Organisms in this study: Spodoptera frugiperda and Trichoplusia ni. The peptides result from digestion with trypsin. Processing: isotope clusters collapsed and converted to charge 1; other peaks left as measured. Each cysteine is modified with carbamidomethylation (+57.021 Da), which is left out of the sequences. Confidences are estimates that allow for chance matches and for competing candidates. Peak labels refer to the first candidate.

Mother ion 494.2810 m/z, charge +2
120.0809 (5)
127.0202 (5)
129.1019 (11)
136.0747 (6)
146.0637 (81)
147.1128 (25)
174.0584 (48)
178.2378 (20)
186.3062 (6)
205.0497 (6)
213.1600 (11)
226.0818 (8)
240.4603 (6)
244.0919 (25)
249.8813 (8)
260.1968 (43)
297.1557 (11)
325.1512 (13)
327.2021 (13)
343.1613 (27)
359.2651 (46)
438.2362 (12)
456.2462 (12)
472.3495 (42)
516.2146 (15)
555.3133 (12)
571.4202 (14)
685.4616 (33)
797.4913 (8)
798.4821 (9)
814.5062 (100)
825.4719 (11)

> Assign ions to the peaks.
y1-H2O = 129.1019, a1 = 146.0637, y1 = 147.1128, b1 = 174.0584, VL internal = 213.1600, EN-H2O internal = 226.0818, EN internal = 244.0919, y2 = 260.1968, ENV-H2O internal = 325.1512, NVL internal = 327.2021, ENV internal = 343.1613, y3 = 359.2651, ENVL internal = 456.2462, y4 = 472.3495, b4 = 516.2146, y5 = 571.4202, y6 = 685.4616, y7 = 814.5062

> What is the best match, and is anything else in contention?
[Acetyl]-MENVLVLK (0.99)

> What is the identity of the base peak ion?
m/z 814.5062 is identified as y7, representing the last 7 residues (ENVLVLK), charge 1+.

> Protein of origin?
Actin-related protein 5 (LOC118281838, A0A9R0DMA8, Spodoptera frugiperda), residues 1 to 8 (shared; other genes: 2).

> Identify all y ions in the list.
y1, y2, y3, y4, y5, y6 and y7.